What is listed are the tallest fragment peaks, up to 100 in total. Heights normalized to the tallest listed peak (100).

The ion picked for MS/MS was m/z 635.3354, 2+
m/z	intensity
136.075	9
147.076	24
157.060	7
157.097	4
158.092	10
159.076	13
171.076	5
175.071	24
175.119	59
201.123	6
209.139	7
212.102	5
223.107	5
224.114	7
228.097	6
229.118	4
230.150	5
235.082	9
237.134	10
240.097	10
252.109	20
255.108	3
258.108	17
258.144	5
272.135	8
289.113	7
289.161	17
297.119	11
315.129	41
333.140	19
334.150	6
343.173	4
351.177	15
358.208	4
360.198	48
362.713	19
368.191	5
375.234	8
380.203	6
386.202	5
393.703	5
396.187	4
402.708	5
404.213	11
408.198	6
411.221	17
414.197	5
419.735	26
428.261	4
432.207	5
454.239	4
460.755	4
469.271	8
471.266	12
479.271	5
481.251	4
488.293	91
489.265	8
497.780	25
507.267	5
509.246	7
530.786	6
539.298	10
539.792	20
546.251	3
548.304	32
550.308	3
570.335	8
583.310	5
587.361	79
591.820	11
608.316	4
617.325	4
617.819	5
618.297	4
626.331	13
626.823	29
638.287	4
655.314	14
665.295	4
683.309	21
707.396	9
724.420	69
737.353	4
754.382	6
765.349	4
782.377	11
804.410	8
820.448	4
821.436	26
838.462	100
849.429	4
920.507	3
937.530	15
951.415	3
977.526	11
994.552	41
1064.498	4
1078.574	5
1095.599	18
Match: SSTGVNHVKANR, probability 99%
Modifications: none
Monoisotopic mass: 1268.6585 Da
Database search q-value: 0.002
Observed mass: 1268.656 Da
Fragment matches: a2 at 147.08 | b2-H2O at 157.06 | internal-GV at 157.10 | y1-NH3 at 158.09 | internal-TG at 159.08 | b2 at 175.07 | y1 at 175.12 | internal-HV-CO at 209.14 | internal-NH-CO at 224.11 | internal-HV at 237.13 | internal-NH at 252.11 | b3-H2O at 258.11 | internal-TGV at 258.14 | y2-NH3 at 272.14 | y2 at 289.16 | b4-H2O at 315.13 | b4 at 333.14 | y3-NH3 at 343.17 | internal-VNH at 351.18 | y3 at 360.20 | y6²⁺ at 362.71 | a5 at 404.21 | internal-GVNH at 408.20 | y7-NH3²⁺ at 411.22 | b5-H2O at 414.20 | y7²⁺ at 419.74 | b5 at 432.21 | y8-NH3²⁺ at 460.76 | y8²⁺ at 469.27 | y4-NH3 at 471.27 | internal-NHVK at 479.27 | y4 at 488.29 | y9-NH3²⁺ at 489.27 | y9²⁺ at 497.78 | y10-H2O²⁺ at 539.30 | y10-NH3²⁺ at 539.79 | b6 at 546.25 | y10²⁺ at 548.30 | y5-NH3 at 570.34 | y11-NH3²⁺ at 583.31 | y5 at 587.36 | y11²⁺ at 591.82 | parent-H2O²⁺ at 626.33 | parent-NH3²⁺ at 626.82 | a7 at 655.31 | b7-H2O at 665.30 | b7 at 683.31 | y6-NH3 at 707.40 | y6 at 724.42 | a8 at 754.38 | b8-NH3 at 765.35 | b8 at 782.38 | y7-NH3 at 821.44 | y7 at 838.46 | y8-NH3 at 920.51 | y8 at 937.53 | y9-NH3 at 977.53 | y9 at 994.55 | y10-NH3 at 1078.57 | y10 at 1095.60

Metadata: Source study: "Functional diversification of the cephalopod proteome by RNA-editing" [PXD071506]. The study's record names Homo sapiens and Doryteuthis pealeii. Multi-protease digestion for abundance proteomics, phosphopeptide enrichment, and solvent-shift protein stability assays; LC-MS/MS on an Orbitrap Exploris 480. The proteins were cleaved with trypsin. MS instrument: Orbitrap Exploris 480 | fragmentation: HCD.